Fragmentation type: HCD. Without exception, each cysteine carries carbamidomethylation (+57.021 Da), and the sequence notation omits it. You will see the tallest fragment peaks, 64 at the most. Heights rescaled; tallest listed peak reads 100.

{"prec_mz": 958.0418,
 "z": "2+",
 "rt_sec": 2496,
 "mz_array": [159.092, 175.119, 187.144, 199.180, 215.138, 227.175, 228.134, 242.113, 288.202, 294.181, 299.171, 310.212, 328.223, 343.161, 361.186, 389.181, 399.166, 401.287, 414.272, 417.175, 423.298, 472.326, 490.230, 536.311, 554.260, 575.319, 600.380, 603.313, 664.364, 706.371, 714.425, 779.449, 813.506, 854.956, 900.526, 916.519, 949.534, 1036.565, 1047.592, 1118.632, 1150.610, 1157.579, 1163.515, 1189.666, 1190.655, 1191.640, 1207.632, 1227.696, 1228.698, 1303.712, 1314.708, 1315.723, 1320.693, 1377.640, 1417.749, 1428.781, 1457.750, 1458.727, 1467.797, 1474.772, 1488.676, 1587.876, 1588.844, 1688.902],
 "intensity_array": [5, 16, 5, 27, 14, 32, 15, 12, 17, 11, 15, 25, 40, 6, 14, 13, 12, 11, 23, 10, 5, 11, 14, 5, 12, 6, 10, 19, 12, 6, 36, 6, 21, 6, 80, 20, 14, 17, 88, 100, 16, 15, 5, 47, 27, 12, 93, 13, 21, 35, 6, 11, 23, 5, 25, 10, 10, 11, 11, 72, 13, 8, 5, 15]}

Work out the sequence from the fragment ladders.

Precursor record: m/z 958.0418 | charge 2+ | neutral mass 1914.069 Da.

The y ladder begins at 19.018 (water plus a proton) and is read from the C-terminus:
y1 175.119: +156.101 = R
y2 288.202: +113.083 = L/I
y3 401.287: +113.085 = L/I
y4 472.326: +71.039 = A
y5 600.380: +128.054 = Q
y6 714.425: +114.045 = N
y8 900.526: +186.101 = a gap, perhaps S + V
y9 1047.592: +147.066 = F
y10 1118.632: +71.040 = A
y11 1189.666: +71.034 = A
y12 1303.712: +114.046 = N
y13 1417.749: +114.037 = N
y14 1474.772: +57.023 = G
y15 1587.876: +113.104 = L/I
From: last y ion; to: whole peptide (MH+); difference: 327.20 = unidentified residues

Take a proton (1.007) as the start and read the b series from the N-terminus:
b2 227.175: +226.168 = a mass that would fit L/I + L/I
b3 328.223: +101.048 = T

Together the steps give <226.168>TLGNNAAF<186.101>NQALLR, with each open stretch written as its mass. L = Leu or Ile.

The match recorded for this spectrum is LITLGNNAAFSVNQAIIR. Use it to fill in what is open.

226.168 Da is LI, whose residues add up to 226.168.
186.101 Da is SV, whose residues add up to 186.100.
Whole peptide: calculated 1914.069 Da, measured 1914.069.

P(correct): 99%
Matched peaks:
m/z 1118.632: y10
m/z 1047.592: y9
m/z 900.526: y8
m/z 1474.772: y14
m/z 1189.666: y11
m/z 328.223: b3
m/z 714.425: y6
m/z 1303.712: y12
m/z 227.175: b2
m/z 199.180: a2
m/z 1417.749: y13
m/z 310.212: b3-H2O
m/z 288.202: y2
m/z 175.119: y1
m/z 1688.902: y16
m/z 215.138: int. IT
m/z 949.534: p-NH3++
m/z 472.326: y4
m/z 401.287: y3
m/z 1457.750: y14-NH3
m/z 600.380: y5
m/z 1587.876: y15
m/z 779.449: b8-H2O
m/z 187.144: int. IT-CO
m/z 423.298: b4-H2O